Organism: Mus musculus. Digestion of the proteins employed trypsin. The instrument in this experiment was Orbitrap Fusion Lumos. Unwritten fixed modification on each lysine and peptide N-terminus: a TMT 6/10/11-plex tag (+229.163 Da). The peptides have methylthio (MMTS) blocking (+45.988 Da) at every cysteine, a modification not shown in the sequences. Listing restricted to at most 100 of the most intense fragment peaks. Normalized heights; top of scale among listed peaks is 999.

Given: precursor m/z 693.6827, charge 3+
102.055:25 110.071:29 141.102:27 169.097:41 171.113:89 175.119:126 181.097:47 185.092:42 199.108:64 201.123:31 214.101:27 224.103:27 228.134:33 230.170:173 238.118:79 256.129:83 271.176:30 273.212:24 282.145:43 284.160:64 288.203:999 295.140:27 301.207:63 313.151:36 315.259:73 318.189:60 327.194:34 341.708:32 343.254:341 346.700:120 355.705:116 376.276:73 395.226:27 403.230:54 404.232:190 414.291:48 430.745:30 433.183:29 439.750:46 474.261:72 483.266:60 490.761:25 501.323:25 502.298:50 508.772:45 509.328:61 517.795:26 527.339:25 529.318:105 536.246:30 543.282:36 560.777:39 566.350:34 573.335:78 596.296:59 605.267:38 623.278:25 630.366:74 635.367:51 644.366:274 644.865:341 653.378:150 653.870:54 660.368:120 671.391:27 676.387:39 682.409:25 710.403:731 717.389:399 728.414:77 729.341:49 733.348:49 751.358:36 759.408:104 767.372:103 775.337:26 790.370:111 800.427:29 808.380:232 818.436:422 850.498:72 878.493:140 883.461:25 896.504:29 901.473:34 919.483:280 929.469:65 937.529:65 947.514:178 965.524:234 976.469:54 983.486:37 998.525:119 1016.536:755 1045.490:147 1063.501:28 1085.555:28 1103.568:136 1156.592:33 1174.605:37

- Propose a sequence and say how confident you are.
  LPS[Phospho]GSGPASPTTGSAVDIR, 85%; alternatively LPSGS[Phospho]GPASPTTGSAVDIR, 10%

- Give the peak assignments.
  175.12 [y_1], 288.20 [y_2], 403.23 [y_3], 502.30 [y_4], 573.34 [y_5], 660.37 [y_6], 717.39 [y_7], 818.44 [y_8], 919.48 [y_9], 1016.54 [y_10], 508.77 [y_10²⁺], 1103.57 [y_11], 1174.61 [y_12], 343.25 [b_1], 751.36 [b_5], 808.38 [b_6], 976.47 [b_8], 1063.50 [b_9], 271.18 [y_2-NH3], 800.43 [y_8-H2O], 901.47 [y_9-H2O], 998.53 [y_10-H2O], 1085.56 [y_11-H2O], 543.28 [y_11-H2O²⁺], 1156.59 [y_12-H2O], 509.33 [b_3-H3PO4], 566.35 [b_4-H3PO4], 653.38 [b_5-H3PO4], 733.35 [b_5-H2O], 710.40 [b_6-H3PO4], 790.37 [b_6-H2O], 878.49 [b_8-H3PO4], 965.52 [b_9-H3PO4], 1045.49 [b_9-H2O], 315.26 [a_1], 141.10 [internal PA-CO], 169.10 [internal PA], 171.11 [internal AV], 181.10 [internal PT-H2O], 185.09 [internal SP], 199.11 [internal PT], 238.12 [internal PAS-H2O], 256.13 [internal PAS], 313.15 [internal SGPA], 230.17 [whole tag]

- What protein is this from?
  AHNAK nucleoprotein (Ahnak, E9Q616), residues 209 to 227.

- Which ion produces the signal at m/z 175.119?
  mz=175.119; ion=y_1; description=the last residue (R), charge 1+

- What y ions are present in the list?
  y1, y2, y3, y4, y5, y6, y7, y8, y9, y10, y11 and y12.

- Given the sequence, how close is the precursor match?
  From the calculated m/z, 693.6822, an error of +0.7 ppm follows.